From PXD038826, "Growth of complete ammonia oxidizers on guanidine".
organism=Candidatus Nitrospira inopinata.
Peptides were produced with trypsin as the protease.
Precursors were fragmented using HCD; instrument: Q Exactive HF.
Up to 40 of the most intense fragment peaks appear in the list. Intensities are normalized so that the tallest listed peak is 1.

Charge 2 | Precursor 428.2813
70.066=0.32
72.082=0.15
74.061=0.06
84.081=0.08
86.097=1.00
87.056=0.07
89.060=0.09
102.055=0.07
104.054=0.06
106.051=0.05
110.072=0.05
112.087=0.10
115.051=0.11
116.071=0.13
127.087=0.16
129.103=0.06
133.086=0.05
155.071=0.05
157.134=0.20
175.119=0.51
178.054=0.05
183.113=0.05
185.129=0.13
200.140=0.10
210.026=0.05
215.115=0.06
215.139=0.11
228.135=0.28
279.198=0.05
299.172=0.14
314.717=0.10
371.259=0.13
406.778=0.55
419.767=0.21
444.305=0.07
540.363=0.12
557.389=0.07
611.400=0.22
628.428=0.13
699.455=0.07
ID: [Carbamyl]-AIALIRR, good, 90%
PTMs: carbamylation on the N-terminus
Chemical formula: C37H70N14O9
Intensity explained: 62%
Bond coverage: 5 of 6
Source protein: Putative Helicase (C-terminal) (NITINOP_3059, A0A0S4KW37)
Protein positions: 605-611
Measured neutral mass: 854.548 Da
Fragment annotation:
70.066=0.32 <unassigned>
72.082=0.15 <unassigned>
74.061=0.06 <unassigned>
84.081=0.08 <unassigned>
86.097=1.00 <Imm-L/I>
87.056=0.07 <a1>
89.060=0.09 <unassigned>
102.055=0.07 <unassigned>
104.054=0.06 <unassigned>
106.051=0.05 <unassigned>
110.072=0.05 <unassigned>
112.087=0.10 <Imm-R-NH3>
115.051=0.11 <b1>
116.071=0.13 <unassigned>
127.087=0.16 <unassigned>
129.103=0.06 <unassigned>
133.086=0.05 <unassigned>
155.071=0.05 <unassigned>
157.134=0.20 <internal IA-CO>
175.119=0.51 <y1>
178.054=0.05 <unassigned>
183.113=0.05 <unassigned>
185.129=0.13 <internal IA>
200.140=0.10 <a2>
210.026=0.05 <unassigned>
215.115=0.06 <unassigned>
215.139=0.11 <unassigned>
228.135=0.28 <b2>
279.198=0.05 <y4²⁺>
299.172=0.14 <b3>
314.717=0.10 <y5²⁺>
371.259=0.13 <y6²⁺>
406.778=0.55 <unassigned>
419.767=0.21 <prec-NH3²⁺>
444.305=0.07 <y3>
540.363=0.12 <y4-NH3>
557.389=0.07 <y4>
611.400=0.22 <y5-NH3>
628.428=0.13 <y5>
699.455=0.07 <unassigned>